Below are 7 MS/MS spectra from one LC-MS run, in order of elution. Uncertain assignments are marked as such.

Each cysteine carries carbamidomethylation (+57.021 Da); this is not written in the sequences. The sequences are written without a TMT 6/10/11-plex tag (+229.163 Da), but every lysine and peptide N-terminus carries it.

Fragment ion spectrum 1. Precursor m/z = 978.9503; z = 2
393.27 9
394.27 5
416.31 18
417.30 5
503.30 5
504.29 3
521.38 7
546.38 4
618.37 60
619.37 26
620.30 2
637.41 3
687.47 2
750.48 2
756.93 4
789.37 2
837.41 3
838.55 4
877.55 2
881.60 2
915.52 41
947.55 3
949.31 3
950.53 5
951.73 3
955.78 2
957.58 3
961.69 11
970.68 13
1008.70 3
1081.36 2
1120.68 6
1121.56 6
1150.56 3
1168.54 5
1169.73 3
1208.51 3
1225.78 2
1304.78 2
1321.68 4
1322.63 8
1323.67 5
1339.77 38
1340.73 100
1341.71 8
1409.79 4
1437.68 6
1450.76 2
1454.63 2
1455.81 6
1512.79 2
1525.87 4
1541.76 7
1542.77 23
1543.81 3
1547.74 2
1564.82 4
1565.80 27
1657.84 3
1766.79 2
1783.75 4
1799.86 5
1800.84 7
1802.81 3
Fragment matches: 393.27: y_3 +AFR; 750.48: y_6 +NQD; 837.41: y_7 +S; 950.53: y_8 +L; 1168.54: y_10 +SM; 1339.77: y_12 +GN; 1454.63: y_13 +N[+0.9840]; 1541.76: y_14 +S; 416.31: b_2 +AD; 503.30: b_3 +S; 618.37: b_4 +N[+0.9840]; 789.37: b_6 +GN; 1120.68: b_9 +SML; 1564.82: b_13; 1150.56: y_10-H2O; 1322.63: y_12-NH3; 1437.68: y_13-NH3; 1547.74: b_13-NH3; 417.30: b_2 iso1; 1169.73: y_10 iso1; 1323.67: y_12-NH3 iso1
Top hit: ADSN[+0.9840]GNSMLSNQDAFR
Conf.: very strong, 98%
Next best: none found
Chemical formula: C76[13C]4H126N23[15N]O31S
Precursor error: +0.7 ppm
Bond coverage: 8 of 15
Protein: Differentially expressed in FDCP 6 homolog (DEF6, Q9H4E7)
Protein positions: 105-120
Residues the ladder does not order: A1-D2, G5-N6, S7-M8, N11-D13, A14-R16

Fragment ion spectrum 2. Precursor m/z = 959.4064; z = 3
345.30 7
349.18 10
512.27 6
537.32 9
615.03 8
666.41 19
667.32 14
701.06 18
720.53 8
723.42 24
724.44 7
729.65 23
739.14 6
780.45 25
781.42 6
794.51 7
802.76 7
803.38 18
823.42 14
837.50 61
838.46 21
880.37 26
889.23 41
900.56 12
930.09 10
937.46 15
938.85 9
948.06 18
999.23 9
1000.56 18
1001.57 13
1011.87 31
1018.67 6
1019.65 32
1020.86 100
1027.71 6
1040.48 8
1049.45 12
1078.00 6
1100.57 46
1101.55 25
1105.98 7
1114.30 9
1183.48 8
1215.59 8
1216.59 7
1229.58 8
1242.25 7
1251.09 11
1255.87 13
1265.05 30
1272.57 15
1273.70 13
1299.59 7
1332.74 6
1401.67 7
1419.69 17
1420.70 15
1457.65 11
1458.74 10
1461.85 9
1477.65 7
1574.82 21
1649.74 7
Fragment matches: 349.18: y_3 +SSR; 512.27: y_4 +Y; 666.41: y_6 +PG; 723.42: y_7 +G; 780.45: y_8 +G; 837.50: y_9 +G; 1000.56: y_10 +Y; 615.03: y_13^2+ +GGN; 701.06: y_15^2+ +GD; 1457.65: y_16 +G; 729.65: y_16^2+; 889.23: y_19^2+ +N[+0.9840]GF; 999.23: y_21^2+ +GY; 1027.71: y_22^2+ +G; 537.32: b_3 +GSY; 823.42: b_7; 937.46: b_9 +GG; 1100.57: b_10 +Y; 1215.59: b_11 +N[+0.9840]; 1272.57: b_12 +G; 1419.69: b_13 +F; 739.14: b_14^2+ +G; 938.85: b_19^2+; 1020.86: b_20^2+ +Y; 1105.98: b_23^2+ +GGG; 720.53: y_16-H2O^2+; 1018.67: y_22-H2O^2+; 1401.67: b_13-H2O; 930.09: b_19-H2O^2+; 1011.87: b_20-H2O^2+; 1255.87: b_26-H2O^2+; 724.44: y_7 iso1; 781.42: y_8 iso1; 838.46: y_9 iso1; 1001.57: y_10 iso1; 1101.55: b_10 iso1; 1216.59: b_11 iso1; 1273.70: b_12 iso1; 1420.70: b_13 iso1
Top hit: GSYGGGDGGYN[+0.9840]GFGGDGGNYGGGPGYSSR
Conf.: strong, 90%
Next best: none found
Chemical formula: C119[13C]4H167N34[15N]O46
Precursor error: +2.2 ppm
Bond coverage: 17 of 28
Protein: Heterogeneous nuclear ribonucleoprotein A3 (HNRNPA3, P51991)
Protein positions: 258-286
Residues the ladder does not order: G1-Y3, G4-D7, G15-D16, G17-N19, P24-G25, S27-R29

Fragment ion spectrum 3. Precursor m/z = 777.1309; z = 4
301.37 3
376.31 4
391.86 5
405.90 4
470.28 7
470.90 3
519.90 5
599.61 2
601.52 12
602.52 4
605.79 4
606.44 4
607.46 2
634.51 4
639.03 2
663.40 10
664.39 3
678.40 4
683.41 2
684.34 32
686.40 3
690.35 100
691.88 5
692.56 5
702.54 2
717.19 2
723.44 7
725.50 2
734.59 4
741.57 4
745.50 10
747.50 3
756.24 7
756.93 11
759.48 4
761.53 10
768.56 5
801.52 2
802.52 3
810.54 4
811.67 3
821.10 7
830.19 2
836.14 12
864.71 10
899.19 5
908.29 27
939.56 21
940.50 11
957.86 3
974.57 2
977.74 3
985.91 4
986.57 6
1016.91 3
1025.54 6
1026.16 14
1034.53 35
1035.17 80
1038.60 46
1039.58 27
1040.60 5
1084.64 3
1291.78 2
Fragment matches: 376.31: y_1 +K; 601.52: y_3 +PQ; 301.37: y_3^2+; 702.54: y_4 +T; 634.51: y_9^2+; 821.10: y_12^2+ +EEN[+0.9840]; 864.71: y_13^2+ +S; 908.29: y_14^2+ +S; 1034.53: y_17^2+ +PGV; 690.35: y_17^3+; 606.44: b_3 +QTM[+15.9949]; 663.40: b_4 +G; 810.54: b_5 +F; 939.56: b_6 +E; 1038.60: b_7 +V; 1291.78: b_10 +PGV; 836.14: b_21^3+; 602.52: y_3 iso1; 607.46: b_3 iso1; 664.39: b_4 iso1; 940.50: b_6 iso1; 1039.58: b_7 iso1
Top hit: QTM[+15.9949]GFEVPGVSSEEN[+0.9840]GHSFHTPQK
Conf.: strong, 95%
Next best: none found
Chemical formula: C129[13C]8H207N33[15N]2O45S
Precursor error: +1.0 ppm
Bond coverage: 12 of 23
Protein: HBS1-like protein (HBS1L, Q9Y450)
Protein positions: 172-195
Residues the ladder does not order: Q1-M3, P8-V10, E13-N15, G16-H20, P22-Q23

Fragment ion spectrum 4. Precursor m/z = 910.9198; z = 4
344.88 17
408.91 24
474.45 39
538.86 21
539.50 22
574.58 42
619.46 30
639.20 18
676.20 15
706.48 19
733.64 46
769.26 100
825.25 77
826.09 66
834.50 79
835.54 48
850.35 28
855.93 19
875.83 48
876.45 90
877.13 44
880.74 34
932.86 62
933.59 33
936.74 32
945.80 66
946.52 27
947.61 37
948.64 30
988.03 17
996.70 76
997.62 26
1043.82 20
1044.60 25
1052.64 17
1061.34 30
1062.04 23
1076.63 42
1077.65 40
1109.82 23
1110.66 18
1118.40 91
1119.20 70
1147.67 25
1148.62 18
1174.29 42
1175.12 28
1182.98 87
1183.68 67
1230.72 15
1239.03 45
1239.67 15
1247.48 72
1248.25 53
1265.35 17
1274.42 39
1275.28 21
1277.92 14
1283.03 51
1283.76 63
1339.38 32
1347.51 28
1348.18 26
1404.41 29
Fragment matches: 676.20: y_12^2+; 876.45: y_16^2+; 932.86: y_17^2+ +I; 1061.34: y_19^2+ +EQ; 1118.40: y_20^2+ +N; 1182.98: y_21^2+ +E; 1247.48: y_22^2+ +E; 1283.03: y_23^2+ +A; 855.93: y_23^3+; 1347.51: y_24^2+ +E; 1404.41: y_25^2+ +L; 619.46: b_3 +FNQ; 706.48: b_4 +S; 834.50: b_5 +Q; 947.61: b_6 +L; 1076.63: b_7 +E; 538.86: b_7^2+; 1147.67: b_8 +A; 1043.82: b_16-H2O^2+; 936.74: y_25^3+ or y_9; 1052.64: b_16^2+ or y_19-H2O^2+; 835.54: b_5 iso1; 1148.62: b_8 iso1
Top hit: FNQSQLEAEENEQITIADN[+0.9840]HYCSSGQGQGR
Conf.: moderate, 75%
Next best: FNQSQLEAEENEQITIADNHYCSSGQ[+0.9840]GQGR (very weak, 10%); FNQSQLEAEENEQITIADNHYCSSGQGQ[+0.9840]GR (very weak, 10%)
Protein: TBC1 domain family member 5 (TBC1D5, Q92609)
Protein positions: 655-684

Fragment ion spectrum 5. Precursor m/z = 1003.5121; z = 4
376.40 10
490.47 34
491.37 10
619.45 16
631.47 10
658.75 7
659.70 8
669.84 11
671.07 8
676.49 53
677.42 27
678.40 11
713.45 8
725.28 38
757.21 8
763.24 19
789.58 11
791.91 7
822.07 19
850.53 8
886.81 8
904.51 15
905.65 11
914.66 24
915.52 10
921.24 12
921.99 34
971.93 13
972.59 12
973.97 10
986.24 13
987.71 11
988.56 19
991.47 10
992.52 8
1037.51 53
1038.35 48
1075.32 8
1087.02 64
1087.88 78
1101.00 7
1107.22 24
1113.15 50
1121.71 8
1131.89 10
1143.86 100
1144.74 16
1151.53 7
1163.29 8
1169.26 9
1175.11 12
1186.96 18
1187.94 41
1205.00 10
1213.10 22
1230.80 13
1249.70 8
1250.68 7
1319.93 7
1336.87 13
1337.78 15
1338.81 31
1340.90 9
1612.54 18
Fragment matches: 376.40: y_1 +K; 490.47: y_3 +GG; 619.45: y_4 +E; 676.49: y_5 +G; 789.58: y_6 +L; 904.51: y_7 +D; 991.47: y_8 +S; 822.07: b_14^2+; 850.53: b_15^2+ +G; 914.66: b_16^2+ +Q; 1037.51: b_18^2+ +FV; 1087.02: b_19^2+ +V; 1143.86: b_20^2+ +L; 1230.80: b_22^2+ +SS; 1336.87: y_11 or y_24^2+; 491.37: y_3 iso1; 677.42: y_5 iso1; 905.65: y_7 iso1; 992.52: y_8 iso1
Top hit: LIAASSRPN[+0.9840]QASSEGQFVVLSSSQSEESDLGEGGK
Conf.: weak, 45%
Next best: LIAASSRPNQASSEGQ[+0.9840]FVVLSSSQSEESDLGEGGK (very weak, 20%); LIAASSRPNQ[+0.9840]ASSEGQFVVLSSSQSEESDLGEGGK (very weak, 15%); other (very weak, 20%)
Protein: DCC-interacting protein 13-alpha (APPL1, Q9UKG1)
Protein positions: 669-703

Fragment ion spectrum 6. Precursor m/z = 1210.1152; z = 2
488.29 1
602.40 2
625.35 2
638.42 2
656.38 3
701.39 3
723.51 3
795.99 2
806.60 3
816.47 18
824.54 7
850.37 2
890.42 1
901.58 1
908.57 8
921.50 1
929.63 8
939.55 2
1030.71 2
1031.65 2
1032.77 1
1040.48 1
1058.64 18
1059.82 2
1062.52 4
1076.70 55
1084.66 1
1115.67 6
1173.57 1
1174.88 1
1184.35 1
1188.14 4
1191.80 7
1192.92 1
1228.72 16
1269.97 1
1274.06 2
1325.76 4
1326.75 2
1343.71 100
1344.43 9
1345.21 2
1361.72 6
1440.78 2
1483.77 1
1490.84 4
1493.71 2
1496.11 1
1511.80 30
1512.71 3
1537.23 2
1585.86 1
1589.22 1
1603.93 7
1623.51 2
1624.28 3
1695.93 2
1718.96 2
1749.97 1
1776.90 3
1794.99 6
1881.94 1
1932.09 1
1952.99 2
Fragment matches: 625.35: y_6; 908.57: y_9 +PSV; 1076.70: y_11 +PA; 1191.80: y_12 +D; 1361.72: y_14 +GL; 1490.84: y_15 +E; 1603.93: y_16 +I; 1718.96: y_17 +D; 602.40: b_3 +EEN; 701.39: b_4 +V; 816.47: b_5 +D; 929.63: b_6 +I; 1058.64: b_7 +E; 1115.67: b_8 +G; 1228.72: b_9 +L; 1343.71: b_10 +D; 1440.78: b_11 +P; 1511.80: b_12 +A; 1695.93: b_14 +PS; 1794.99: b_15 +V; 1952.99: b_17 +SA; 1325.76: b_10-H2O; 1776.90: b_15-H2O; 1030.71: a_7; 1059.82: b_7 iso1; 1192.92: y_12 iso1; 1512.71: b_12 iso1
Top hit: EENVDIEGLDPAPSVSALTPH
Conf.: very strong, 99%
Next best: none found
Chemical formula: C102[13C]4H168N25[15N]O38
Precursor error: +1.7 ppm
Bond coverage: 13 of 20
Protein: Vacuolar protein sorting-associated protein 72 homolog (VPS72, Q15906)
Protein positions: 229-249
Residues the ladder does not order: E1-N3, P13-S14, S16-A17, L18-H21

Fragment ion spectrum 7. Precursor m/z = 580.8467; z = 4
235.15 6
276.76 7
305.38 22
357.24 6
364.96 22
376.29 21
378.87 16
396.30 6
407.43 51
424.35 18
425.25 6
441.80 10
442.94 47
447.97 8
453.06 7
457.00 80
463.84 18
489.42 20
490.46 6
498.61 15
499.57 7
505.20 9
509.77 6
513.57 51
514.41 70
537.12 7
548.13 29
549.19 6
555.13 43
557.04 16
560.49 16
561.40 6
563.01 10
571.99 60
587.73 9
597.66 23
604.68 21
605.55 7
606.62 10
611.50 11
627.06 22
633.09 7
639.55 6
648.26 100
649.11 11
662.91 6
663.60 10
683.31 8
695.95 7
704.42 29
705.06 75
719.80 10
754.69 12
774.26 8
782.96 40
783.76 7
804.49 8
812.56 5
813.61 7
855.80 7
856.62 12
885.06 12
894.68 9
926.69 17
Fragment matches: 376.29: y_1 +K; 489.42: y_2 +I; 560.49: y_3 +A; 648.26: y_10^2+; 705.06: y_11^2+ +L; 754.69: y_12^2+ +V; 782.96: y_13^2+ +G; 856.62: y_14^2+ +F; 885.06: y_15^2+ +G; 424.35: b_2 +GH; 276.76: b_3^2+ +Q; 305.38: b_4^2+ +G; 378.87: b_5^2+ +F; 813.61: b_6 +G; 407.43: b_6^2+; 457.00: b_7^2+ +V; 513.57: b_8^2+ +L; 557.04: b_9^2+ +S; 606.62: b_10^2+ +V; 662.91: b_11^2+ +I; 719.80: b_12^2+ +L; 396.30: a_2; 425.25: b_2 iso1; 490.46: y_2 iso1; 561.40: y_3 iso1
Top hit: GHQGFGVLSVILAN[+0.9840]HAIK
Conf.: weak, 60%
Next best: GHQGFGVLSVILANHAIK as its M+1 isotope (very weak, 10%); other (very weak, 30%)

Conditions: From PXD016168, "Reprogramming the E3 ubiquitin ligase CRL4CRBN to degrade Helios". The sample was sourced from Homo sapiens. The sample: run type: fraction series; strain: Jurkat; material: cells; health: T-cell acute lymphoblastic leukemia cell line; time: 4 hours; tmt channels: vehicle (DMSO) x3, ALV1 1 µM, ALV2 1 µM; fraction: 20. The enzyme used for digestion was trypsin. Peptides were fragmented with CID and the spectra were recorded on Orbitrap Fusion Lumos. Fragment tolerance: 0.5 m/z.